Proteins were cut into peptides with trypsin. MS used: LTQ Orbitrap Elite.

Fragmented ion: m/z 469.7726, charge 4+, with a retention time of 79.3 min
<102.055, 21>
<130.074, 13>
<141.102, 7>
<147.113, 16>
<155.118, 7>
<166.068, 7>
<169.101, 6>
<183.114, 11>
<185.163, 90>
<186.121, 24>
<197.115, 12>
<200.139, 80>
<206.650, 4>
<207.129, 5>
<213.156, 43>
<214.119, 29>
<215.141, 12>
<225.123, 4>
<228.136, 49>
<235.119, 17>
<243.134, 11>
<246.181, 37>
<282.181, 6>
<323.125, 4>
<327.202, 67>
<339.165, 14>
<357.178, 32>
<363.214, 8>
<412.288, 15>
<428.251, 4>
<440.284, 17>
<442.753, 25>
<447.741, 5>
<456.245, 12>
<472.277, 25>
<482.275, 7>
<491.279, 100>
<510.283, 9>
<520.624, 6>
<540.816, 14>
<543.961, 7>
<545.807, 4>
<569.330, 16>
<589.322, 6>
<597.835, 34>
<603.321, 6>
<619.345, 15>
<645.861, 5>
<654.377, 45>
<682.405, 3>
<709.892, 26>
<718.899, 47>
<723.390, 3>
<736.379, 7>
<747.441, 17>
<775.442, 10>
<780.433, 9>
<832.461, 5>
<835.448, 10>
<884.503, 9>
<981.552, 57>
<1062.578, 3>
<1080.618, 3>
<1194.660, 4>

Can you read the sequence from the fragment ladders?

Charge 4+ and m/z 469.7726 put the neutral mass of the precursor at 1875.061 Da.

y ions in order from the C-terminus, measured from water plus a proton (19.018):
y1 147.113: +128.095 = K
y2 246.181: +99.068 = V
y4 472.277: +226.096 = a gap (could be E + P, in either order)
y5 619.345: +147.068 = F
y6 747.441: +128.096 = K
y7 884.503: +137.062 = H
y8 981.552: +97.049 = P
y9 1080.618: +99.066 = V
y10 1194.660: +114.042 = N
End of the y ladder to MH+: 681.41 = an unresolved gap

b-ion series, N-terminus onward, starting at 1.007 (a proton):
b(n) 327.202: +326.195 = an unresolved gap
b(n) 440.284: +113.082 = L/I
b(n) 569.330: +129.046 = E

From b 569.330, y 1194.660 and the neutral mass: 113.09 = L/I

Reading, N- to C-terminus: [326.195 Da]LELNVPHKF[226.096 Da]VK (unresolved stretches are given as masses). L stands for leucine or isoleucine, which have the same mass.

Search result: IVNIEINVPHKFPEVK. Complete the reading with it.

326.195 = IVN (calculated 326.195)
226.096 = PE (calculated 226.095)
Peptide mass: 1875.062 Da (calculated).

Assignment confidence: confident, 99%
Peak annotations: {"Imm-E": 102.055, "y1": 147.113, "a2": 185.163, "int NI-CO": 200.139, "int VN": 214.119, "int IE-CO": 215.141, "int IE-H2O": 225.123, "int NI": 228.136, "int PH": 235.119, "int IE": 243.134, "y2": 246.181, "b3": 327.202, "int NIE-H2O": 339.165, "int NIE": 357.178, "int PHK": 363.214, "b4": 440.284, "y7^2+": 442.753, "int VNIE": 456.245, "y4": 472.277, "y8-H2O^2+": 482.275, "y8^2+": 491.279, "int PHKF": 510.283, "y9^2+": 540.816, "b5": 569.330, "y10-NH3^2+": 589.322, "y10^2+": 597.835, "y5": 619.345, "y11-NH3^2+": 645.861, "y11^2+": 654.377, "y12-H2O^2+": 709.892, "y12^2+": 718.899, "int PHKFPE": 736.379, "y6": 747.441, "y13^2+": 775.442, "y14^2+": 832.461, "y7": 884.503, "y8": 981.552, "y9": 1080.618, "y10": 1194.660}